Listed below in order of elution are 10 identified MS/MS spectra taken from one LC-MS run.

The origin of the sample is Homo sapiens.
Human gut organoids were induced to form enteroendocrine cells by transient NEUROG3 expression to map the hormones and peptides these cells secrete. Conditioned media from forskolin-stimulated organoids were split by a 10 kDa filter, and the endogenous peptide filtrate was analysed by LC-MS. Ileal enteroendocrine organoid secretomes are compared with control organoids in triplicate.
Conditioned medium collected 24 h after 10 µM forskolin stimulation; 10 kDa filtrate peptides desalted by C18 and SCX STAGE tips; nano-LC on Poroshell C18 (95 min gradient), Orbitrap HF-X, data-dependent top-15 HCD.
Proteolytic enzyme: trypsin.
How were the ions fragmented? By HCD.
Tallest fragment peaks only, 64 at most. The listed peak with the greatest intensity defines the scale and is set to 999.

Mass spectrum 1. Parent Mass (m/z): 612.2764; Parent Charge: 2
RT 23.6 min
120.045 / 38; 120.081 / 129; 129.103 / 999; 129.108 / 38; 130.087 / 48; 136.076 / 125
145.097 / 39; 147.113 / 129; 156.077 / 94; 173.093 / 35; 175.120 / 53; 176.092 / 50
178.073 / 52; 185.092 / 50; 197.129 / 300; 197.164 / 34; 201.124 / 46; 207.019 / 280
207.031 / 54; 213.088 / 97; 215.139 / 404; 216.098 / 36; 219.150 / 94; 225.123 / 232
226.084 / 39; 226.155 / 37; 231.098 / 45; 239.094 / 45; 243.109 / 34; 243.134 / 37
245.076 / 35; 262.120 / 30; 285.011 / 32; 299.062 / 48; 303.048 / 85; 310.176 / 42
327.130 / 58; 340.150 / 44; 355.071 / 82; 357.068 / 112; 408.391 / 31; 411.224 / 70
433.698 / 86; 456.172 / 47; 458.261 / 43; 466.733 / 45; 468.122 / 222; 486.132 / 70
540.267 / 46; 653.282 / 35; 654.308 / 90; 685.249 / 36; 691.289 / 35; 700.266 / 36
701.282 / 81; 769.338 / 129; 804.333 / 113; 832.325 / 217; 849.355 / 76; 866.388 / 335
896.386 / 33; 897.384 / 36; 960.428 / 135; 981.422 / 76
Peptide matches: {"ELDPDNETYK": "99%"}
Elemental formula: C52H78N12O22 | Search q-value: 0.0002 | Measured neutral mass: 1222.538 Da | Cleavage: one end was not made by the enzyme
Annotation:
  129.103 y1-H2O
  215.139 a2
  866.388 y7
  225.123 b2-H2O
  769.338 y6
  147.113 y1
  136.076 Y immonium
  654.308 y5
  433.698 y7²⁺
  981.422 y8
  849.355 y7-NH3
  411.224 y3
  327.130 internal PDN
  130.087 y1-NH3
  456.172 internal PDNE
  540.267 y4
  340.150 b3-H2O
  310.176 y2
  243.134 b2

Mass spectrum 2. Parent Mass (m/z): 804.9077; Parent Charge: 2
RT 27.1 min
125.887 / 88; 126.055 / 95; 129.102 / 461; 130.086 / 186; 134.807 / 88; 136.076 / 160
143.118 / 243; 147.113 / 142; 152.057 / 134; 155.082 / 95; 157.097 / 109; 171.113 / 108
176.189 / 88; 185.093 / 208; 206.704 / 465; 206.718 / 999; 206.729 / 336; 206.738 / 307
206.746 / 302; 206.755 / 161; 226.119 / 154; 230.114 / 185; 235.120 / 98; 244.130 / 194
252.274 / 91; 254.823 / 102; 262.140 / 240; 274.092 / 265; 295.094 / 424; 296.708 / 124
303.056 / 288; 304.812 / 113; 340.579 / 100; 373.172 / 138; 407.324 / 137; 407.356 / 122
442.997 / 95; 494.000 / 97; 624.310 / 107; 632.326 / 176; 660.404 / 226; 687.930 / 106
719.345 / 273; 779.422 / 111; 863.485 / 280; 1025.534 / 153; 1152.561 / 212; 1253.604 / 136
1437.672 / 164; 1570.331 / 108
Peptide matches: {"GLPSTYNKDLQEDK with an M+1 precursor": "90%"}
Elemental formula: C69H110N18O26 | Measured neutral mass: 1607.801 Da (M+1 peak)
Annotation:
  129.102 y1-H2O
  719.345 y12²⁺
  143.118 a2
  262.140 y2
  1152.561 y9
  244.130 y2-H2O
  130.086 y1-NH3
  632.326 y5
  136.076 Y immonium
  147.113 y1
  373.172 y3-H2O
  1253.604 y10
  171.113 b2

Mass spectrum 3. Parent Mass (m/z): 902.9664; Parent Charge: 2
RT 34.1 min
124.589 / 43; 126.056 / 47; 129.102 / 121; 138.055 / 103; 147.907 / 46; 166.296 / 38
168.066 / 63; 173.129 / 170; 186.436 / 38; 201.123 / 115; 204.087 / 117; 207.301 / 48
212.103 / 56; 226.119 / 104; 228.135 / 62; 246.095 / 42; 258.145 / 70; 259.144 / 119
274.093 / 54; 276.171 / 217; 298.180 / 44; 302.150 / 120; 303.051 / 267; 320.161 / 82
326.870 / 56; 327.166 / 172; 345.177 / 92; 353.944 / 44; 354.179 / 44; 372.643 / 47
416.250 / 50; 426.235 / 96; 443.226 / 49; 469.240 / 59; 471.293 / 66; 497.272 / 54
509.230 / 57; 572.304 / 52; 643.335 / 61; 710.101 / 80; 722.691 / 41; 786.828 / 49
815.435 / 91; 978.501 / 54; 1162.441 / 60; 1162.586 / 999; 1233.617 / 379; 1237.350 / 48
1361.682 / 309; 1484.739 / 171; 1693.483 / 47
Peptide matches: {"SLGSVQAPSYGARPVSSAA": "90%"}
Elemental formula: C77H125N23O27 | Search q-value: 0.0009 | Measured neutral mass: 1803.918 Da | Cleavage: one end was not made by the enzyme
Annotation:
  1162.586 y12
  1233.617 y13
  1361.682 y14
  327.166 b4-H2O
  173.129 a2
  201.123 b2
  426.235 b5-H2O
  345.177 b4
  815.435 y9
  258.145 b3
  228.135 internal VQ
  643.335 b7
  978.501 y10
  572.304 b6

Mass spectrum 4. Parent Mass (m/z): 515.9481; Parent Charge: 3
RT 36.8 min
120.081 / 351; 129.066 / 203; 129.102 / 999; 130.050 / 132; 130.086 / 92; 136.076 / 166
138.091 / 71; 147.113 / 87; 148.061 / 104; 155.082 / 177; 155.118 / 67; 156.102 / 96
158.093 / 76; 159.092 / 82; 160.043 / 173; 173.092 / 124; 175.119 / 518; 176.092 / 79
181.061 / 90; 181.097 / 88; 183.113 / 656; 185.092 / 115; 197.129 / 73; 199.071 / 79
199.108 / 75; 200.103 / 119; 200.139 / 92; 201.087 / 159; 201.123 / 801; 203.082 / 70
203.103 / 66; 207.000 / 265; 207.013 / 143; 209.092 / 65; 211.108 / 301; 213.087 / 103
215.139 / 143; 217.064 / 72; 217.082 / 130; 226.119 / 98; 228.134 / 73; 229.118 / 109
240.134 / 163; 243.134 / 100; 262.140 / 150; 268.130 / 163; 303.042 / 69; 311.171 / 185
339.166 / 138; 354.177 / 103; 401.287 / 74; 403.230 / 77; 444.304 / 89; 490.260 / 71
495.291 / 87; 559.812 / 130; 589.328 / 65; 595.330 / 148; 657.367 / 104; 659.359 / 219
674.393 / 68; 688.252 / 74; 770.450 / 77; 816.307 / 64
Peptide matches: {"EVGAAETTLTELRR": "99%"}
Elemental formula: C64H112N20O24 | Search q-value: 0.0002 | Measured neutral mass: 1544.822 Da | Cleavage: one end was not made by the enzyme
Annotation:
  201.123 a2
  175.119 y1
  211.108 b2-H2O
  659.359 y12²⁺
  268.130 b3-H2O
  595.330 y10²⁺
  339.166 b4-H2O
  559.812 y9²⁺
  200.103 internal GAA
  229.118 b2
  657.367 y5-NH3
  444.304 y3
  495.291 y8²⁺
  770.450 y6-NH3
  158.093 y1-NH3
  228.134 internal VGA
  674.393 y5

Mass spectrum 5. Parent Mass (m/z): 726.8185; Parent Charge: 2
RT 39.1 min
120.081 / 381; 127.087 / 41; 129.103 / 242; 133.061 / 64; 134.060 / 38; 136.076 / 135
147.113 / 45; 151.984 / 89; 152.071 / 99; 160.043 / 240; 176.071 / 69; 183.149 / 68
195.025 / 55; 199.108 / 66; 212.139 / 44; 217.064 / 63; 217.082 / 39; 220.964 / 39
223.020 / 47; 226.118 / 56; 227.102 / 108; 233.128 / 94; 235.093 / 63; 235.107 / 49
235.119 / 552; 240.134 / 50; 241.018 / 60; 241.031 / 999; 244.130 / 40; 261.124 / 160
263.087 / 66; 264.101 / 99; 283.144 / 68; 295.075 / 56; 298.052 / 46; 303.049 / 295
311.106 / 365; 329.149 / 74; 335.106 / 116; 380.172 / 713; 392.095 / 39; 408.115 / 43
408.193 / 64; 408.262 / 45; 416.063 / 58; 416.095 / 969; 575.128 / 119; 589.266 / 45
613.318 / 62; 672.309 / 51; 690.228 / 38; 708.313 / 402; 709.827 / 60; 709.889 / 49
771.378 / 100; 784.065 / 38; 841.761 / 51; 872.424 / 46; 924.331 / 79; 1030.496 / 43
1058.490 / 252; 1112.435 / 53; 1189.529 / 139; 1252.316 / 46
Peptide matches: {"SGVYQHVTGEMMGG": "90%"}
Elemental formula: C60H93N17O21S2 | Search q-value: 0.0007 | Measured neutral mass: 1451.622 Da | Cleavage: one end was not made by the enzyme
Annotation:
  1058.490 b10
  1189.529 b11
  136.076 Y immonium
  771.378 b7
  264.101 y3
  133.061 y2
  226.118 b3-H2O
  672.309 b6
  872.424 b8
  1030.496 a10
  244.130 b3

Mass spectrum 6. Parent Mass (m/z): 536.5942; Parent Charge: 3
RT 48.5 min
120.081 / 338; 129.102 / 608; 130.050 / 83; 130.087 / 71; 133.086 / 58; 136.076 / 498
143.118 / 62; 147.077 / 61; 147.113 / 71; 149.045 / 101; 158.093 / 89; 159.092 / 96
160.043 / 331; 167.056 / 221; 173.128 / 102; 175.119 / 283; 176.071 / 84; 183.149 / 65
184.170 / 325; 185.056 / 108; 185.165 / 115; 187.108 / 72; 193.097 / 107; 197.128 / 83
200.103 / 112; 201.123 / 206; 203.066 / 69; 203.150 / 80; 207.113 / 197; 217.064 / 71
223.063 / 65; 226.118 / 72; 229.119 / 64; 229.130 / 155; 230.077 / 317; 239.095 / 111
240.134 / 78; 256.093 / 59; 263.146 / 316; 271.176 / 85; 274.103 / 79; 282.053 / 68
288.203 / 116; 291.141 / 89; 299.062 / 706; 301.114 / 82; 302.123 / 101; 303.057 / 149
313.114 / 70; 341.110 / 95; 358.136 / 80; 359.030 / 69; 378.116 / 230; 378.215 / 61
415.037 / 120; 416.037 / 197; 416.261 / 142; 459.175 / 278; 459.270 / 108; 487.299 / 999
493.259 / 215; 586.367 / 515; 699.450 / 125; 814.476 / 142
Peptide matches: {"DNAGYDSADLVAQLR": "99%"}
Elemental formula: C67H106N20O26 | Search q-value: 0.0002 | Measured neutral mass: 1606.761 Da | Cleavage: one end was not made by the enzyme
Annotation:
  487.299 y4
  586.367 y5
  136.076 Y immonium
  230.077 b2
  175.119 y1
  814.476 y7
  416.261 y3
  699.450 y6
  288.203 y2
  341.110 b4-NH3
  158.093 y1-NH3
  271.176 y2-NH3
  301.114 b3
  358.136 b4
  274.103 internal DSA
  256.093 internal DSA-H2O

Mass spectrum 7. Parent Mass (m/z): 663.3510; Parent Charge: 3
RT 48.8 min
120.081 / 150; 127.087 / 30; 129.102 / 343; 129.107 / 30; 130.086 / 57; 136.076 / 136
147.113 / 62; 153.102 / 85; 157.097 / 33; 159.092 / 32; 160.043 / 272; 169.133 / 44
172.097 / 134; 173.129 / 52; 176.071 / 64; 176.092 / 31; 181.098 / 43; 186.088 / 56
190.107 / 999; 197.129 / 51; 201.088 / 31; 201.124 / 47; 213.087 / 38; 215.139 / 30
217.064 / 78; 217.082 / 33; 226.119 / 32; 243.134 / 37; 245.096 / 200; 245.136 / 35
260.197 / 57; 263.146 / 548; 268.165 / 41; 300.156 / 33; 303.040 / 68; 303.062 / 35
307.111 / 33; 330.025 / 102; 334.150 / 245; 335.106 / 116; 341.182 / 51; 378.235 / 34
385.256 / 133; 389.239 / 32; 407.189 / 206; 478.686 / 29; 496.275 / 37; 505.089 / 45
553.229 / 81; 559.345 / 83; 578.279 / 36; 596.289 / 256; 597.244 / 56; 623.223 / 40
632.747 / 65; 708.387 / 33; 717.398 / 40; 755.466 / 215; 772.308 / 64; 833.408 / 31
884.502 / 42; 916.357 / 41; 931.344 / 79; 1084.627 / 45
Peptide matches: {"GVPM[+15.9949]PDKYSLEPVAVELK": "90%"}
Elemental formula: C90H146N20O28S | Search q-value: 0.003 | Measured neutral mass: 1987.031 Da | Cleavage: one end was not made by the enzyme
Annotation:
  129.102 a2
  755.466 y7
  136.076 Y immonium
  559.345 y5
  147.113 y1
  260.197 y2
  130.086 y1-NH3
  1084.627 y10
  884.502 y8
  378.235 y7²⁺
  157.097 b2
  389.239 y3

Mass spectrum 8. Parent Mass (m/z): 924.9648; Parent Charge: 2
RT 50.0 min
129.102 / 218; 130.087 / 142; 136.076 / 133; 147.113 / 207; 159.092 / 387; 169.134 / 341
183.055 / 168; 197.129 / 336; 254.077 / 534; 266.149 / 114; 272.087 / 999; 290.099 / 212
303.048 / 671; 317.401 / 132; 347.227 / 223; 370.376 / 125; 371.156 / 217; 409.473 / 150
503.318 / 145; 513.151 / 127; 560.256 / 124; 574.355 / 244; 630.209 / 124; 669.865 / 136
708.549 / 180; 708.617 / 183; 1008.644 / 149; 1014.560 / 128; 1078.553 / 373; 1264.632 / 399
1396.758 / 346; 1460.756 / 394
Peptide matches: {"DSSVPVWSGM[+15.9949]NVAGVSLK": "90%"}
Elemental formula: C80H129N21O27S | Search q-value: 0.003 | Measured neutral mass: 1847.915 Da | Cleavage: one end was not made by the enzyme
Annotation:
  272.087 b3-H2O
  1264.632 y12
  1460.756 y14
  159.092 W immonium
  1078.553 y11
  1396.758 y14-CH4SO
  169.134 internal VP-CO
  197.129 internal VP
  574.355 y6
  347.227 y3
  129.102 y1-H2O
  371.156 b4-H2O
  290.099 b3
  147.113 y1
  503.318 y5
  130.087 y1-NH3
  1014.560 y11-CH4SO

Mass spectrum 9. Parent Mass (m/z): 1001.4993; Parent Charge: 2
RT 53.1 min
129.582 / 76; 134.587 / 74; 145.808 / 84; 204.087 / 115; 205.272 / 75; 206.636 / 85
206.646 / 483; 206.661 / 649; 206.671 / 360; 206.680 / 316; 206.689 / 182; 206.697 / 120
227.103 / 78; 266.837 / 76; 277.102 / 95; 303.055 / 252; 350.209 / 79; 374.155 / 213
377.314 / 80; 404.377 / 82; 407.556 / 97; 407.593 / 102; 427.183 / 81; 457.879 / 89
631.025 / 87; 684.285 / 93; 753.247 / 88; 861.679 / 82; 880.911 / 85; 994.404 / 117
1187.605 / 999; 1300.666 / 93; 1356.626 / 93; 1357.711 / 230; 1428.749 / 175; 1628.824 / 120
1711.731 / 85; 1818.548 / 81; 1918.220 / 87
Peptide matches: {"EDSLEAGLPLQVRGYPEE": "90%"}
Elemental formula: C87H136N22O32 | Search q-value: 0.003 | Measured neutral mass: 2000.984 Da | Cleavage: one end was not made by the enzyme
Annotation:
  1187.605 y10
  1357.711 y12
  374.155 y3
  1428.749 y13
  1628.824 b15
  277.102 y2
  684.285 b7-H2O
  427.183 b4-H2O

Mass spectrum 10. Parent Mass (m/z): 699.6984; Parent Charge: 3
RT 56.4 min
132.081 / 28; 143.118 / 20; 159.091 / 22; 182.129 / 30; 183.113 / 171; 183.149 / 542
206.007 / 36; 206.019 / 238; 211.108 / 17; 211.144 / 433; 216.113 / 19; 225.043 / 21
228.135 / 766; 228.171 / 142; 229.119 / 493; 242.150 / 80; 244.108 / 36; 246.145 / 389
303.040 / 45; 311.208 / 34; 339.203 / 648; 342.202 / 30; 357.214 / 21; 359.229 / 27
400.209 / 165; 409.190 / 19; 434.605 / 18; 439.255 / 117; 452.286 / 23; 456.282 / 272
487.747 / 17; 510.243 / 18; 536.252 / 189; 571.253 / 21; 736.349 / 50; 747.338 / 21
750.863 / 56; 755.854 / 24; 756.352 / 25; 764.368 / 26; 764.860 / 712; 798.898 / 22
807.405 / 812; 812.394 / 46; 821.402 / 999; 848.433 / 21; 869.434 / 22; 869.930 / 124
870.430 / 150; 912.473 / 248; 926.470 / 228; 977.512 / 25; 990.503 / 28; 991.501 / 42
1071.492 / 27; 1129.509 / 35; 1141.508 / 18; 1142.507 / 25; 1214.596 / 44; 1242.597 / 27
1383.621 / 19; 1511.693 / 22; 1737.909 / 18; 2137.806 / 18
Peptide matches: {"GWRPSSREDSLEAGLPLQV": "99%"}
Elemental formula: C91H145N27O30 | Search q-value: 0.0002 | Measured neutral mass: 2096.073 Da | Cleavage: one end was not made by the enzyme
Annotation:
  821.402 b15²⁺
  228.135 y2-H2O
  764.860 b14²⁺
  339.203 internal PLQ
  183.149 internal LP-CO
  229.119 y2-NH3
  211.144 internal LP
  246.145 y2
  456.282 y4
  926.470 b17²⁺
  536.252 b9²⁺
  400.209 b3
  870.430 b16²⁺ M+1
  869.930 b16²⁺
  439.255 y4-NH3
  242.150 internal LQ
  736.349 b13²⁺
  812.394 b15-H2O²⁺
  244.108 b2
  342.202 y3-NH3
  990.503 b18²⁺
  359.229 y3
  1071.492 b9
  756.352 b14-NH3²⁺
  1142.507 b10-NH3 M+1
  755.854 b14-H2O²⁺
  452.286 internal LPLQ
  1511.693 b14-NH3
  159.091 W immonium
  571.253 b10-NH3²⁺
  216.113 a2
  1383.621 b12-NH3
  1141.508 b10-NH3